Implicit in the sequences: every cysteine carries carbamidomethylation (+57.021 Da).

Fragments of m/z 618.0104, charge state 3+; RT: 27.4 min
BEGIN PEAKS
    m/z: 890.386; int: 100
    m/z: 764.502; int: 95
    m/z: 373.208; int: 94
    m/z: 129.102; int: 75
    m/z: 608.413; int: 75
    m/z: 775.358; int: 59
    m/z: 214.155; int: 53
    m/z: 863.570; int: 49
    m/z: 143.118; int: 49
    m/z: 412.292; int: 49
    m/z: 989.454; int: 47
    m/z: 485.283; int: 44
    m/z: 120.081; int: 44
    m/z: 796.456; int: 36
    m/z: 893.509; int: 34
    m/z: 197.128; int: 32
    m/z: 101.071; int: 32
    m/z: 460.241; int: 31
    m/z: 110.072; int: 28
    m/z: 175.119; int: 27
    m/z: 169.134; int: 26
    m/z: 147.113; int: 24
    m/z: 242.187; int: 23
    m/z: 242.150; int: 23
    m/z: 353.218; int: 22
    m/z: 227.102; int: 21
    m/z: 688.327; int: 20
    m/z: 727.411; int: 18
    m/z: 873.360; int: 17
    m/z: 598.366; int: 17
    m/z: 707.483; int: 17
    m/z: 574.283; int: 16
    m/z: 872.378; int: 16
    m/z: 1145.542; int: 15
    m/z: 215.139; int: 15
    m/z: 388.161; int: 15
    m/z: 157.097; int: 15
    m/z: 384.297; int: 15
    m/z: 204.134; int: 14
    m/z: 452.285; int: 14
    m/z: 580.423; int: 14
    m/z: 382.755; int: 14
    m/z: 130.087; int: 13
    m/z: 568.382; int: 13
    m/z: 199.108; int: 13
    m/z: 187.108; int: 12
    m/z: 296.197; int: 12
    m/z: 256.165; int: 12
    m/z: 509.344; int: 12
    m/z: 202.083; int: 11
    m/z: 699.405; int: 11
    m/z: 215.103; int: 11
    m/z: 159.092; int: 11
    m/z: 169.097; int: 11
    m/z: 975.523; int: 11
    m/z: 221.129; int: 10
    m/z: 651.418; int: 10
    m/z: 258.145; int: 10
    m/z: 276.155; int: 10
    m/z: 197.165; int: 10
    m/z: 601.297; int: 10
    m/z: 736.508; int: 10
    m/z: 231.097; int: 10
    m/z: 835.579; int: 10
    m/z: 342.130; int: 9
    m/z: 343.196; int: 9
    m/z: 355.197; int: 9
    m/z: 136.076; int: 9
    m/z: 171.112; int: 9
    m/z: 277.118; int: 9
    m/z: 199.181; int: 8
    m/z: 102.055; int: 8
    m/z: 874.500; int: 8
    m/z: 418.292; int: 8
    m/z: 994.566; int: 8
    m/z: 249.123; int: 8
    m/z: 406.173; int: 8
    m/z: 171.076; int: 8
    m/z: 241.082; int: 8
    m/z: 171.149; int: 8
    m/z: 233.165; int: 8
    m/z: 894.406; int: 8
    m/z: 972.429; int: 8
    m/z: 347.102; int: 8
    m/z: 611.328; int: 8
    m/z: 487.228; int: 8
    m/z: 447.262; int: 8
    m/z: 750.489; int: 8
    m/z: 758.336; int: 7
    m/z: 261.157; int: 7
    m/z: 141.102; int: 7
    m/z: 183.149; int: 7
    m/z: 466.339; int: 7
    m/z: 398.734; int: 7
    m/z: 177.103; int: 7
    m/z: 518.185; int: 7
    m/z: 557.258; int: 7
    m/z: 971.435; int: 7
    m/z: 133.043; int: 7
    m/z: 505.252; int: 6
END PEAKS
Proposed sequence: KLGIPVVGVVDSNNSPEK
Match confidence: almost certain, 99%
PTMs: none; Share of listed intensity explained: 62%; Order not fixed by the main ion series: K1-L2, G3-I4
What each peak is: 102.055 immonium E, 129.102 y1-H2O, 130.087 y1-NH3, 141.102 b3-H2O(2+), 143.118 internal LG-CO, 147.113 y1, 157.097 internal VG, 169.134 internal PV-CO, 171.112 internal LG, 187.108 y3(2+), 197.128 internal PV, 199.108 internal PE-CO, 202.083 internal SN, 215.103 internal VD, 227.102 internal PE, 242.187 b2, 256.165 internal VVG, 258.145 y2-H2O, 276.155 y2, 296.197 b6-NH3(2+), 353.218 internal PVVG, 355.197 y3-H2O, 373.208 y3, 382.755 b8(2+), 384.297 a4, 412.292 b4, 452.285 internal PVVGV, 460.241 y4, 509.344 b5, 557.258 y5-NH3, 574.283 y5, 608.413 b6, 688.327 y6, 707.483 b7, 736.508 a8, 758.336 y7-NH3, 764.502 b8, 775.358 y7, 835.579 a9, 863.570 b9, 872.378 y8-H2O, 873.360 y8-NH3, 890.386 y8, 971.435 y9-H2O, 972.429 y9-NH3, 989.454 y9, 1145.542 y11
Likely interfering peptide: EETFELPAAAR, 2+, precursor 617.31. Ions: 175.119 y1, 485.283 y5, 598.366 y6, 727.411 y7, 975.523 y9

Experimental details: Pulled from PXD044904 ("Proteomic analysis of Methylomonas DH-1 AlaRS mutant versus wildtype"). The sample comes from Methylomonas sp. The study asks why a single-point mutation (L219M) in alanyl-tRNA synthetase raises lactate tolerance in the methanotroph Methylomonas sp. DH-1. Whole-cell proteomes of strains carrying wild-type AlaRS or AlaRS L219M were compared under normal growth and lactate stress. Sample conditions: strain: DH-1; material: cells; medium: nitrate mineral salts medium with 20% methane. Proteins were digested with trypsin. Spectra from Q Exactive Plus, fragmentation method HCD.